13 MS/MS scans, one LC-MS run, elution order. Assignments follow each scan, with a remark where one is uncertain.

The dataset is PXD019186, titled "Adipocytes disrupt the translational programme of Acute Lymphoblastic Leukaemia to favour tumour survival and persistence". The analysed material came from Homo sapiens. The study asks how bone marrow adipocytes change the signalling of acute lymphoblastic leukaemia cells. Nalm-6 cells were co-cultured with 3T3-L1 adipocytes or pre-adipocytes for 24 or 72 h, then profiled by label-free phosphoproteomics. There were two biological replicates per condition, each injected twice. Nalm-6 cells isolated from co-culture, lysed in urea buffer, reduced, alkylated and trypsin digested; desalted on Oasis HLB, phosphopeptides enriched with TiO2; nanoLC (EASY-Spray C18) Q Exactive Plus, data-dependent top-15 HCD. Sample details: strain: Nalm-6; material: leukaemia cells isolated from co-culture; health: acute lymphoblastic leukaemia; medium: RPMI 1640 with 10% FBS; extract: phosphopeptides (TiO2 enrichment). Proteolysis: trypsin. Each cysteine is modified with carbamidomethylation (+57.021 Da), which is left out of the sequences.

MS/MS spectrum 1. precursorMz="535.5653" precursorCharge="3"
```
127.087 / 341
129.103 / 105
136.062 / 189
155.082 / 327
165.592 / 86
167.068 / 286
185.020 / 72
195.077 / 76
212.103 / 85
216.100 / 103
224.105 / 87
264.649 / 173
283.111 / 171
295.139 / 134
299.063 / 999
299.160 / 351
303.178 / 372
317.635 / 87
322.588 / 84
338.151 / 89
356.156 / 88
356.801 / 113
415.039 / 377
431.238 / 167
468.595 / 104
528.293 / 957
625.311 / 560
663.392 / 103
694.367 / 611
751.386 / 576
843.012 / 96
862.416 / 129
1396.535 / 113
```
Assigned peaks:
303.178 → y3+ +GAR
431.238 → y4+ +Q
528.293 → y5+ +P
264.649 → y5++
155.082 → b2+ +GP
212.103 → b3+ +G
356.156 → b5+ +GS
299.160 → y6-H3PO4++
694.367 → y7-H3PO4+
751.386 → y8-H3PO4+
338.151 → b5-H2O+
127.087 → a2+
216.100 → int SQ
Best match: GPGGSQGSQGPS[+79.9663]PQGAR
Estimated probability: 99%
PTMs: phosphorylation on S12 | Calculated mass: 1603.6740 Da | Organism: Homo sapiens

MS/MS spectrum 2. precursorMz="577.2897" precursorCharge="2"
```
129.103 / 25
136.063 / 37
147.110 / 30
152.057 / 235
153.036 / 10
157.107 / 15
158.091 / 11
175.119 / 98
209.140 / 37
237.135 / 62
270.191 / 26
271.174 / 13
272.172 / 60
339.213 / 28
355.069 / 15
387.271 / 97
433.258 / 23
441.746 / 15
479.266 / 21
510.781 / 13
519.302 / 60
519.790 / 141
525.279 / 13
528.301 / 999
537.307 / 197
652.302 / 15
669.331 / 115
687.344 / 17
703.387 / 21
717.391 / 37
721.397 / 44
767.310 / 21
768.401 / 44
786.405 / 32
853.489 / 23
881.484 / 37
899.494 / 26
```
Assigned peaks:
175.119 → y1+ +R
387.271 → y3+ +VL
717.391 → y6+ +SQD
270.191 → b2+ +RL
767.310 → b6+
157.107 → y1-H2O+
158.091 → y1-NH3+
271.174 → y2-NH3+
786.405 → y7-H3PO4+
899.494 → y8-H3PO4+
339.213 → b3-H3PO4+
669.331 → b6-H3PO4+
768.401 → b7-H3PO4+
881.484 → b8-H3PO4+
528.301 → p-H3PO4++
Best match: RLS[+79.9663]SQDVLR
Estimated probability: 98%
PTMs: phosphorylation on S3 | Calculated mass: 1152.5652 Da | Organism: Homo sapiens

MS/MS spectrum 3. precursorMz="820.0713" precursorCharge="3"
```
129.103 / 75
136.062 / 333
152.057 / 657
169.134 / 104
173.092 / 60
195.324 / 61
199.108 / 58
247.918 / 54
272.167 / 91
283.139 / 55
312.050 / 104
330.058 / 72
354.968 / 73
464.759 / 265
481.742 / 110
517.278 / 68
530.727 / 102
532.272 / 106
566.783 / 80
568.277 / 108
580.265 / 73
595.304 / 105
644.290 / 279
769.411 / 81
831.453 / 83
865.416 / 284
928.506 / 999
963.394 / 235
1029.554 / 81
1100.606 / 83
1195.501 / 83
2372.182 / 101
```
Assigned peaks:
532.272 → y4+
831.453 → y7+ +SLV
928.506 → y8+ +P
464.759 → y8++
1029.554 → y9+ +T
1100.606 → y10+ +A
963.394 → b8+
530.727 → b9++ +P
580.265 → b10++ +V
644.290 → b12++ +AG
129.103 → y1-H2O+
283.139 → b3-H3PO4+
568.277 → b5-H3PO4+
865.416 → b8-H3PO4+
481.742 → b9-H3PO4++
566.783 → b11-H3PO4++
595.304 → b12-H3PO4++
173.092 → int AT
199.108 → int TP
Best match: NS[+79.9663]VERPAEPVAGAATPSLVEQQK
Estimated probability: 99%
PTMs: phosphorylation on S2 | Calculated mass: 2457.1901 Da | Organism: Homo sapiens

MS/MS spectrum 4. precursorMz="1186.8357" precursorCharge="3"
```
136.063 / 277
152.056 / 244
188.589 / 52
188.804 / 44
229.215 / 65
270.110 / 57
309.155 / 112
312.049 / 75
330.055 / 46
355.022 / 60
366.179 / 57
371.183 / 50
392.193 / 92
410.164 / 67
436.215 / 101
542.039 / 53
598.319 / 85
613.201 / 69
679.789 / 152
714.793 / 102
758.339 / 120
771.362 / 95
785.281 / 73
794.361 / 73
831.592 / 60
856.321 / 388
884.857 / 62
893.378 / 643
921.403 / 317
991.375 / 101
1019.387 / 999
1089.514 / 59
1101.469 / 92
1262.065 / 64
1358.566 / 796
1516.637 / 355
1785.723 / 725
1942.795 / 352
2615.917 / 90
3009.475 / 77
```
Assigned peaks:
436.215 → y4+
771.362 → y7+ +TSF
1101.469 → y10+ +SQD
1358.566 → y12+ +PC
679.789 → y12++
1516.637 → y14+ +GT
1942.795 → y19+
613.201 → b5+
785.281 → b7+ +TA
856.321 → b8+ +A
1019.387 → b9+ +Y
1262.065 → y26-NH3++
758.339 → b8-H3PO4+
921.403 → b9-H3PO4+
1089.514 → b11-H3PO4+
714.793 → b14-H2O++
Best match: RSS[+79.9663]SDTAAYPAGTTAVGTPGNGTPCSQDTSFSSSR
Estimated probability: 35%
Other contenders: RS[+79.9663]SSDTAAYPAGTTAVGTPGNGTPCSQDTSFSSSR (confidence 30%); RSSS[+79.9663]DTAAYPAGTTAVGTPGNGTPCSQDTSFSSSR (confidence 20%)
Organism: Homo sapiens

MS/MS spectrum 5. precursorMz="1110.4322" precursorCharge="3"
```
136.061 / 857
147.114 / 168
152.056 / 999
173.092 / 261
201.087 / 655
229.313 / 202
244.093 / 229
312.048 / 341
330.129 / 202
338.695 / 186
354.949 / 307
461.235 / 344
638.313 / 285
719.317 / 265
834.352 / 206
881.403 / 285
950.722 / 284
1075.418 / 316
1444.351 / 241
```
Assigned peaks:
147.114 → y1+ +K
461.235 → y4+ +EGQ
719.317 → y6+ +EE
834.352 → y7+ +D
201.087 → b2+ +AE
330.129 → b3+ +E
1075.418 → y10-H3PO4+
173.092 → a2+
638.313 → int PPSQLD
Best match: AEEPPSQLDQDTQVQDMDEGS[+79.9663]DDEEEGQK
Estimated probability: 80%

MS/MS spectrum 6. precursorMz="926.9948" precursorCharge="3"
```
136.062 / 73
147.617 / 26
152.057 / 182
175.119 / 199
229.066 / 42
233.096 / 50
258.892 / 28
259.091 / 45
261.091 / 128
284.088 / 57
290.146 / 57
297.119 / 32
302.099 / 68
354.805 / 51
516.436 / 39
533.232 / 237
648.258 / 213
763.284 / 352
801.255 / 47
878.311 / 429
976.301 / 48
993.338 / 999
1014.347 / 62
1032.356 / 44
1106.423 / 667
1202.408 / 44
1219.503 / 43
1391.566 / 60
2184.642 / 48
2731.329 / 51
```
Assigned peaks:
175.119 → y1+ +R
290.146 → y2+ +D
533.232 → y4+ +NE
648.258 → y5+ +D
763.284 → y6+ +D
878.311 → y7+ +D
993.338 → y8+ +D
1106.423 → y9+ +L
1219.503 → y10+ +L
1391.566 → y12+ +GD
261.091 → b2+ +ME
1032.356 → b11-H3PO4+
233.096 → a2+
259.091 → int EE
302.099 → int ADD
Best match: MES[+79.9663]EGGADDSAEEGDLLDDDDNEDR
Estimated probability: 50%
Other contenders: MESEGGADDS[+79.9663]AEEGDLLDDDDNEDR (confidence 45%)
Organism: Homo sapiens

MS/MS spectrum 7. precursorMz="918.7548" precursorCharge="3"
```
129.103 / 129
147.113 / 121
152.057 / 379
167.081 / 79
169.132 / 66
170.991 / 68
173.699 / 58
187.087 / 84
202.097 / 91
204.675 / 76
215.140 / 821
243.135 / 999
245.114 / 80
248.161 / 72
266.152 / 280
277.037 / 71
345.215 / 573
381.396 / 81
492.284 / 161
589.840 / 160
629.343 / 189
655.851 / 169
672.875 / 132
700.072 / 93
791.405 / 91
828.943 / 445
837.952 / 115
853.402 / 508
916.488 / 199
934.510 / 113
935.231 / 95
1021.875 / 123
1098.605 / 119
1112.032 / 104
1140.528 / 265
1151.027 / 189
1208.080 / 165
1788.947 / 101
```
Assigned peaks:
147.113 → y1+ +K
248.161 → y2+ +T
345.215 → y3+ +P
492.284 → y4+ +F
629.343 → y5+ +H
1098.605 → y9+
243.135 → b2+ +LE
129.103 → y1-H2O+
215.140 → a2+
Best match: LEITS[+79.9663]ENGEKSDDGTQDLLHFPTK
Estimated probability: 30%
Other contenders: LEITSENGEKS[+79.9663]DDGTQDLLHFPTK (confidence 30%); LEIT[+79.9663]SENGEKSDDGTQDLLHFPTK (confidence 15%); LEITSENGEKSDDGT[+79.9663]QDLLHFPTK (confidence 10%)
Organism: Homo sapiens

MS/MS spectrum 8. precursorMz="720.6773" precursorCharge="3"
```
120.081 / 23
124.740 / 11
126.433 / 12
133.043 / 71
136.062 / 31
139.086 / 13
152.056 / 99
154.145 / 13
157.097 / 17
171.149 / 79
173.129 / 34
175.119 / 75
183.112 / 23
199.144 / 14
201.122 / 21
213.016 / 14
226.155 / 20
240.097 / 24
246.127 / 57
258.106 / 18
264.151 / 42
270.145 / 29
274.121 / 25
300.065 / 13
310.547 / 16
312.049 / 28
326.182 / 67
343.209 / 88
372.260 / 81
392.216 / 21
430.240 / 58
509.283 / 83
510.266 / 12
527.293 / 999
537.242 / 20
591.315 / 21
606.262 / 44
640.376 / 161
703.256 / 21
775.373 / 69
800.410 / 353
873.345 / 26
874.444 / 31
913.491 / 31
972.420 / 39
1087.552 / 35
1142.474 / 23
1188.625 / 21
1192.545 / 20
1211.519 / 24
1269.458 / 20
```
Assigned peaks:
175.119 → y1+ +R
343.209 → y3+ +PA
430.240 → y4+ +S
527.293 → y5+ +P
264.151 → y5++
640.376 → y6+ +I
800.410 → y7+ +C
913.491 → y8+ +L
1087.552 → y10+ +SS
873.345 → b8+
972.420 → b9+ +V
537.242 → b10++ +T
326.182 → y3-NH3+
509.283 → y5-H2O+
510.266 → y5-NH3+
775.373 → b8-H3PO4+
874.444 → b9-H3PO4+
1142.474 → b11-H2O+
173.129 → int VT-CO
183.112 → int VT-H2O
201.122 → int VT
246.127 → int LC-CO
274.121 → int LC
133.043 → imm(C(cam))
Best match: VDS[+79.9663]PSHGLVTSSLCIPSPAR
Estimated probability: 80%
Other contenders: VDSPS[+79.9663]HGLVTSSLCIPSPAR (confidence 20%)
Organism: Homo sapiens

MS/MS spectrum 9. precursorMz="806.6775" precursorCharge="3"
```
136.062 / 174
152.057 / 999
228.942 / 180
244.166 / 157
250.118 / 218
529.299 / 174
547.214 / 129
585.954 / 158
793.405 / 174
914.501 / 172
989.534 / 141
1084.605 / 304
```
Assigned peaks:
244.166 → y2+ +PK
529.299 → y5+ +PTS
793.405 → y7+ +YT
989.534 → y9+ +PV
Best match: YSPTSPTYS[+79.9663]PTS[+79.9663]PVYTPTSPK
Estimated probability: 10%
Other contenders: YSPTS[+79.9663]PTYSPTS[+79.9663]PVYTPTSPK (confidence 5%); YSPTS[+79.9663]PTYS[+79.9663]PTSPVYTPTSPK (confidence 5%); YS[+79.9663]PTSPTYSPTS[+79.9663]PVYTPTSPK (confidence 5%)

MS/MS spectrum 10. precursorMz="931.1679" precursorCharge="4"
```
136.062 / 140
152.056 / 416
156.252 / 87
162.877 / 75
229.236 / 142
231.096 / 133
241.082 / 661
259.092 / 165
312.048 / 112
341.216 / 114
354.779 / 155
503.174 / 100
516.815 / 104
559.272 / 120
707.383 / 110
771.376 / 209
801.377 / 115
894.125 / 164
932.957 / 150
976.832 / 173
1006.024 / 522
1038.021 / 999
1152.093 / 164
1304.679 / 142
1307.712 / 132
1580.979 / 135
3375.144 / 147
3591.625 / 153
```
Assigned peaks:
771.376 → y7+
932.957 → y16++
1038.021 → y18++ +PL
259.092 → b2+ +EE
707.383 → y7-CH4SO+
1006.024 → y18-CH4SO++
241.082 → b2-H2O+
231.096 → a2+
Best match: EEEEDGQEGS[+79.9663]IHNLPLVTSQRPFYDGPM[+15.9949]PTPR
Estimated probability: 60%

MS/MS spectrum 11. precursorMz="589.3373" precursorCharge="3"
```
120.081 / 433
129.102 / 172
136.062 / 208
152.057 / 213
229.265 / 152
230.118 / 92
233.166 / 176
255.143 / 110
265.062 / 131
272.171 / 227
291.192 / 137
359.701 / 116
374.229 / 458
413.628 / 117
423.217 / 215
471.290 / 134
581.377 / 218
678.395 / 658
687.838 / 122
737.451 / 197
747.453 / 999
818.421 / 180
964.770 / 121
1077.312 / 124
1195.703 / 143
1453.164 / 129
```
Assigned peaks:
272.171 → y2+ +PR
581.377 → y5+ +PVI
291.192 → y5++
423.217 → y7++ +PS[+79.9663]
737.451 → b7+
255.143 → y2-NH3+
747.453 → y7-H3PO4+
374.229 → y7-H3PO4++
Best match: IKVEPVALAPS[+79.9663]PVIPR
Estimated probability: 90%
PTMs: phosphorylation on S11 | Calculated mass: 1764.9903 Da | Organism: Homo sapiens

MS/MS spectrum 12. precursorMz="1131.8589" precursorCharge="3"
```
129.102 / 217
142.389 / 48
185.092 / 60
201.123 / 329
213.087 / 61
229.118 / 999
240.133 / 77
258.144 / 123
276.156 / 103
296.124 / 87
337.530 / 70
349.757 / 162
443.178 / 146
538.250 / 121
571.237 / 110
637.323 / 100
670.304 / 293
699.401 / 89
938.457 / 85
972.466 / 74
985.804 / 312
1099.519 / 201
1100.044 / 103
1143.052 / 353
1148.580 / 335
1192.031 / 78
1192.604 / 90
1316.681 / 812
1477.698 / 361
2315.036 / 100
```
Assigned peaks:
276.156 → y2+ +EK
538.250 → y4+ +FD
637.323 → y5+ +V
938.457 → y8+ +ATE
1148.580 → y10+ +PL
1316.681 → y12+ +PA
972.466 → y18++
1192.031 → y22++
229.118 → b2+ +VE
129.102 → y1-H2O+
258.144 → y2-H2O+
1099.519 → y21-H3PO4++
1143.052 → y22-H3PO4++
1192.604 → y23-H3PO4++
1477.698 → y28-H3PO4++
201.123 → a2+
185.092 → int PS
443.178 → int PSEE
571.237 → int PSEEQ
670.304 → int PSEEQV
Best match: VELPSEEQVSGS[+79.9663]QGPSEEKPAPLATEVFDEK
Estimated probability: 45%
Other contenders: VELPSEEQVSGSQGPS[+79.9663]EEKPAPLATEVFDEK (confidence 25%); VELPSEEQVS[+79.9663]GSQGPSEEKPAPLATEVFDEK (confidence 15%)
Organism: Homo sapiens

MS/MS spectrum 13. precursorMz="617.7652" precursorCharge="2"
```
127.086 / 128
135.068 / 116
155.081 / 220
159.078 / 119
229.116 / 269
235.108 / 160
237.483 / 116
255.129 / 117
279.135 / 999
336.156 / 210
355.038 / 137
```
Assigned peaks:
235.108 → b2+ +SF
336.156 → b3+ +T
Best match: SFTLDDES[+79.9663]LK
Estimated probability: 50%
Other contenders: SFT[+79.9663]LDDESLK (confidence 10%)